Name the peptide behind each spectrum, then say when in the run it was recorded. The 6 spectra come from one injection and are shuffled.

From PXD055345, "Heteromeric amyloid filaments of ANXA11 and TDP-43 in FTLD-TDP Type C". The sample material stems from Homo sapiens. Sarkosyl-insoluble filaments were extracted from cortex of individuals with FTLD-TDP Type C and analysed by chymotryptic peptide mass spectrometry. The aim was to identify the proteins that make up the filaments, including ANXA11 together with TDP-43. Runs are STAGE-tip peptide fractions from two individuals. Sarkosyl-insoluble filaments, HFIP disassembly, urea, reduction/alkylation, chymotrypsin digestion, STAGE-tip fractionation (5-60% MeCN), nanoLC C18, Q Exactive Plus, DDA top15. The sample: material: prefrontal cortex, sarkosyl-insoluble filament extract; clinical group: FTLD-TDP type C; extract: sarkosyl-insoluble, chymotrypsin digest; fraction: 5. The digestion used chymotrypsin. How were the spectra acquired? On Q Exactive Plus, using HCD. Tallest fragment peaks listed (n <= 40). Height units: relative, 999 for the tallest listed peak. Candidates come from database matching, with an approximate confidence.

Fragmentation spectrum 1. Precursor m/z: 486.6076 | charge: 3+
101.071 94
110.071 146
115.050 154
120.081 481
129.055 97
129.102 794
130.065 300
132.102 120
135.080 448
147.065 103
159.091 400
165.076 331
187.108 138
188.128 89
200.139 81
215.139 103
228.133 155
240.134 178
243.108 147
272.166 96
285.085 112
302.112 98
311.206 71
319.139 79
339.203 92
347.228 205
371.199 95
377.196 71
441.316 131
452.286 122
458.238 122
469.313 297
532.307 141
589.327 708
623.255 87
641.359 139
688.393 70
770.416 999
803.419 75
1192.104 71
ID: KLNIWDVGGQKSL
Chance of being right: 99%
Could also be: none in contention
Fragment assignments: 770.42 = b6 | 589.33 = y6 | 159.09 = Imm-W | 469.31 = b4 | 347.23 = y3 | 228.13 = int(LN) | 115.05 = int(GG) | 243.11 = int(GGQ) | 532.31 = y5 | 441.32 = a4 | 452.29 = b4-NH3 | 132.10 = y1 | 302.11 = int(WD) | 371.20 = int(GGQK) | 101.07 = Imm-Q | 339.20 = b3-NH3 | 200.14 = int(LN-CO) | 803.42 = y8 | 377.20 = b6-NH3(2+) | 688.39 = y7
Eluted at 83.9 min

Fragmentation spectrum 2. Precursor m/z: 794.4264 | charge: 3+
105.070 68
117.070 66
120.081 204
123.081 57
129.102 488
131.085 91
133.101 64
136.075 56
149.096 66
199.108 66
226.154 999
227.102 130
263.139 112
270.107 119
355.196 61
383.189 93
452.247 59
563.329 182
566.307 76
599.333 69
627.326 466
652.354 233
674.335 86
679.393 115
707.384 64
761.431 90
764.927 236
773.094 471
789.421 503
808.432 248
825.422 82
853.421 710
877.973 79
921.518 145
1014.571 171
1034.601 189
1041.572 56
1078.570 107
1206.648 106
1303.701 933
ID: [Acetyl]-M[Oxidation]RAPIPEPKPGDLIEIFRPF
Chance of being right: 99%
Could also be: none in contention
Fragment assignments: 226.15 = int(PK) | 1303.70 = y11 | 853.42 = b7 | 789.42 = b7-CH4SO | 773.09 = precursor-CH4SO(3+) | 627.33 = b5 | 808.43 = y6 | 764.93 = y13(2+) | 652.35 = y11(2+) | 120.08 = Imm-F | 1034.60 = y8 | 563.33 = b5-CH4SO | 1014.57 = b9-CH4SO | 921.52 = y7 | 227.10 = int(PE) | 270.11 = int(PGD) | 679.39 = y5 | 263.14 = y2 | 1078.57 = b9 | 1206.65 = y10 | 383.19 = int(PGDL) | 674.34 = b12(2+) | 825.42 = a7 | 877.97 = y15(2+) | 566.31 = y4 | 599.33 = a5 | 199.11 = int(PE-CO) | 355.20 = int(EPK) | 452.25 = int(PEPK)
Eluted at 97.7 min

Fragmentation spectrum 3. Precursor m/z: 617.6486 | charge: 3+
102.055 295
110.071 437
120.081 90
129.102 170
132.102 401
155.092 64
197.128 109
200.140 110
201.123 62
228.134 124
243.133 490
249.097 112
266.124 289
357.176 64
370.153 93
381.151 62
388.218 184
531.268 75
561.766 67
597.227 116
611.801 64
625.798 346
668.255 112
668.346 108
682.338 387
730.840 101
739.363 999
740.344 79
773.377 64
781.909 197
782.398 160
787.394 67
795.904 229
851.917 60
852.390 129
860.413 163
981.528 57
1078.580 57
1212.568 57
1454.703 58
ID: HQDSEAAINRQINLEL
Chance of being right: 99%
Could also be: none in contention
Fragment assignments: 739.36 = b13(2+) | 243.13 = y2-H2O | 110.07 = Imm-H | 132.10 = y1 | 682.34 = b12(2+) | 625.80 = b11(2+) | 102.06 = Imm-E | 266.12 = b2 | 795.90 = b14(2+) | 860.41 = b15(2+) | 852.39 = b8 | 228.13 = int(IN) | 597.23 = b5 | 668.26 = b6 | 249.10 = b2-NH3 | 200.14 = int(IN-CO) | 730.84 = b13-NH3(2+) | 370.15 = b7(2+) | 787.39 = b14-NH3(2+) | 561.77 = b10(2+) | 357.18 = int(NLE) | 381.15 = b3 | 851.92 = b15-NH3(2+)
Eluted at 81.1 min

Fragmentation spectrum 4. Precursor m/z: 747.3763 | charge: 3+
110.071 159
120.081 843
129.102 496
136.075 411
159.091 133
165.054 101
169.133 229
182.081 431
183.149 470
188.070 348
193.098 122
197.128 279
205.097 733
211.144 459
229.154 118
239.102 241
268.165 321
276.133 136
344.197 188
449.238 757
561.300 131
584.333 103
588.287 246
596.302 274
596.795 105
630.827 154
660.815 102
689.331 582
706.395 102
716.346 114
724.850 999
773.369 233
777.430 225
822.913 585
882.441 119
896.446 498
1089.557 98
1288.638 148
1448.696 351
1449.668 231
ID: VRVHVDAPGMEEGAPVFPLGY
Chance of being right: 99%
Could also be: none in contention
Fragment assignments: 724.85 = b14(2+) | 120.08 = b2-NH3(2+) | 449.24 = y4 | 822.91 = b16(2+) | 689.33 = b13(2+) | 896.45 = b17(2+) | 183.15 = int(PL-CO) | 211.14 = int(PL) | 182.08 = y1 | 136.08 = Imm-Y | 1448.70 = b14 | 268.17 = int(APV) | 197.13 = int(PV) | 596.30 = y5 | 239.10 = y2 | 773.37 = b15(2+) | 169.13 = int(PV-CO) | 777.43 = b7 | 344.20 = int(PVF) | 110.07 = Imm-H | 716.35 = b14-NH3(2+) | 660.82 = b12(2+) | 706.40 = b6
Eluted at 94.5 min

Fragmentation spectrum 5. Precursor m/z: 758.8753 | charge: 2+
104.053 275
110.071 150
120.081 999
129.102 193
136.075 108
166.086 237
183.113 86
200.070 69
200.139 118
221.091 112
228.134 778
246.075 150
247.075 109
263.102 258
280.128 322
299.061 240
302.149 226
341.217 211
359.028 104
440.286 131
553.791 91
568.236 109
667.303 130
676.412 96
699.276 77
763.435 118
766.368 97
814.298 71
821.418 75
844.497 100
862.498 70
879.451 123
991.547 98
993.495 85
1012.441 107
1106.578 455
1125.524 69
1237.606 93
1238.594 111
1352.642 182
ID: INIVVHSVEDMNF
Chance of being right: 99%
Could also be: none in contention
Fragment assignments: 120.08 = Imm-F | 228.13 = b2 | 1106.58 = b10 | 280.13 = y2 | 104.05 = Imm-M | 263.10 = y2-NH3 | 166.09 = y1 | 341.22 = b3 | 110.07 = Imm-H | 440.29 = b4 | 763.44 = b7 | 200.14 = a2 | 247.08 = int(DM) | 844.50 = b8-H2O | 991.55 = b9 | 676.41 = b6 | 1237.61 = b11 | 553.79 = b10(2+) | 862.50 = b8
Eluted at 94.0 min

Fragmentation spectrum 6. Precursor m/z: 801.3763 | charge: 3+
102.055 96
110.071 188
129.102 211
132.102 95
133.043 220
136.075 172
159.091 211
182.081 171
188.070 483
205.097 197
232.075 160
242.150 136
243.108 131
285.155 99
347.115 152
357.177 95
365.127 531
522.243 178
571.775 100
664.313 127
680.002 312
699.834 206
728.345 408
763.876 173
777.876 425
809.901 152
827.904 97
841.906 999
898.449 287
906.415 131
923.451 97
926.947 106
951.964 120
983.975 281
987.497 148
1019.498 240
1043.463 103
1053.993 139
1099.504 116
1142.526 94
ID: M[Oxidation]REC[Carbamidomethyl]ISIHVGQAGVQIGNAC[Carbamidomethyl]W
Chance of being right: 99%
Could also be: none in contention
Fragment assignments: 841.91 = b15(2+) | 365.13 = y2 | 777.88 = b14(2+) | 728.35 = b13(2+) | 898.45 = b16(2+) | 983.98 = b18(2+) | 1019.50 = b19(2+) | 133.04 = Imm-C(cam) | 159.09 = Imm-W | 699.83 = b12(2+) | 205.10 = y1 | 110.07 = Imm-H | 522.24 = b8(2+) | 232.08 = int(AC[Carbamidomethyl]) | 347.12 = y2-H2O | 242.15 = int(QI) | 243.11 = int(GNA) | 906.42 = b7 | 664.31 = b11(2+) | 1099.50 = b20(2+) | 1043.46 = b8 | 571.78 = b9(2+) | 285.16 = int(VGQ) | 102.06 = Imm-E
Eluted at 92.1 min